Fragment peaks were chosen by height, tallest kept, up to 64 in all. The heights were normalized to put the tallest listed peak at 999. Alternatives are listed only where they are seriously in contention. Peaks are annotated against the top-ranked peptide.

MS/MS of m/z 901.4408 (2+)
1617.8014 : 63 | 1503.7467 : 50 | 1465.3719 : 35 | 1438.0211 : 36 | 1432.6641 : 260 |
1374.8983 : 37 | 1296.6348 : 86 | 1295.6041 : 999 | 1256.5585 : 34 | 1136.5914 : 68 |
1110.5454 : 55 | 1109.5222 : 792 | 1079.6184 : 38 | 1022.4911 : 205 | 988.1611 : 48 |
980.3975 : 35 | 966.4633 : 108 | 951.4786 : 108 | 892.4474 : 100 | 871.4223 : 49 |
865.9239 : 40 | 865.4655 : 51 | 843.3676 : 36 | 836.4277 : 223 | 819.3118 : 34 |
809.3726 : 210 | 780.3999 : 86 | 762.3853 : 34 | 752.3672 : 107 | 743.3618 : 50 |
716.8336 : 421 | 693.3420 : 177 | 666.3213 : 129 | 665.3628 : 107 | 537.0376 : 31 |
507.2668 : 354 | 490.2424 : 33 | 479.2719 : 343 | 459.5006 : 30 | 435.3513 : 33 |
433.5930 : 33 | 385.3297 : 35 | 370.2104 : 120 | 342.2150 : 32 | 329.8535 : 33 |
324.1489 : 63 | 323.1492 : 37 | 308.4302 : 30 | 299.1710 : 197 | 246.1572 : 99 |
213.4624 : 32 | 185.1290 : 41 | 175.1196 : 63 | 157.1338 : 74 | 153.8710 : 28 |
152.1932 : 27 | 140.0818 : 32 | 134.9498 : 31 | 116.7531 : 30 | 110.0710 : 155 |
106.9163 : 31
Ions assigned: y1 175.12 | y2 246.16 | y5 666.32 | y7 836.43 | y9 1022.49 | y10 1109.52 | y11 1295.60 | y12 1432.66 | y12²⁺ 716.83 | y14²⁺ 809.37 | y15²⁺ 865.92 | b2 185.13 | b3 299.17 | b4 370.21 | b5 507.27 | b6 693.34 | b5-NH3 490.24 | a2 157.13 | a4 342.22 | a5 479.27 | NAH internal 323.15 | HW internal 324.15 | H immonium 110.07
Assignment: ALNAHWSADAVYQEAR (fairly confident, 90%)
Formula: C79H116N24O25
Monoisotopic mass: 1800.8543 Da
Error: +7.0 ppm
Backbone bonds with an ion: 11 of 15
From protein: Thyroid peroxidase (TPO, P07202)
Residues: 423-438
Species: Homo sapiens

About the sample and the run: Species of origin: Homo sapiens. Proteins were proteolysed with trypsin. Method used for fragmentation: HCD.